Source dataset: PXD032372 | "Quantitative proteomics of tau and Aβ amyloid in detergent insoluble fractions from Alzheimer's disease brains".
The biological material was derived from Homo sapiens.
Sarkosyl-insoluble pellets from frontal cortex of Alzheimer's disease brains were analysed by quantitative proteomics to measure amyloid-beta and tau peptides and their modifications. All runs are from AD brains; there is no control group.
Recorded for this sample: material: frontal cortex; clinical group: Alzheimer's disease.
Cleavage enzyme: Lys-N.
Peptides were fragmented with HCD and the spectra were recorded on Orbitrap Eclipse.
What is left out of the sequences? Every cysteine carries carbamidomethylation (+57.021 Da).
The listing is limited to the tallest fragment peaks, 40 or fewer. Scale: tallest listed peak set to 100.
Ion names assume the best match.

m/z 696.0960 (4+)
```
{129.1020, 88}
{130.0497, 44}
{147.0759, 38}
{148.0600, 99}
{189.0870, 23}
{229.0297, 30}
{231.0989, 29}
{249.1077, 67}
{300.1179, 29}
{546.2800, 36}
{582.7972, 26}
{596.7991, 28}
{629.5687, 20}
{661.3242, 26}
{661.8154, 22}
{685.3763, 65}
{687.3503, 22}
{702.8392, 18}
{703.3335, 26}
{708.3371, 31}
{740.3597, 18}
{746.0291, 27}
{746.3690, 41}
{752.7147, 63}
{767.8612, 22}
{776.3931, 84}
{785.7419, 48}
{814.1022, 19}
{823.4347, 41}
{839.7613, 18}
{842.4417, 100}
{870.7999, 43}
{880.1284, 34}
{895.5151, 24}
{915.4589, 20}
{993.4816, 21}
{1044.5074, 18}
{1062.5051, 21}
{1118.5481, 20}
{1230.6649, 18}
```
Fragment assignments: 148.06 (y1+ +E), 249.11 (y2+ +T), 546.28 (y5+ +PLS), 1230.66 (y11+), 596.80 (b11++), 661.32 (b12++ +E), 993.48 (b18++), 708.34 (b19+++ +H), 1118.55 (b20++ +L), 746.03 (b20+++), 130.05 (y1-H2O+), 231.10 (y2-H2O+), 915.46 (y8-H2O+), 702.84 (b13-H2O++), 703.33 (b13-NH3++), 767.86 (b14-NH3++), 685.38 (internal PTVHHL), 746.37 (b20+++ M+1)
ID: KMETKTESSGIETEPTVHHLPLSTE
Est. probability: 90%
Modifications: none | Chemical formula: C118H193N31O44S | Calculated mass: 2780.3538 Da | Precursor error: +0.4 ppm | Bonds covered: 8 of 24 | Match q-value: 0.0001 | Source protein: Band 4.1-like protein 3 (EPB41L3, Q9Y2J2) | Location: 825-849 | Precursor neutral mass: 2780.355 Da | Order taken from the database: K1-I11, T13-E14, P15-H18, P21-S23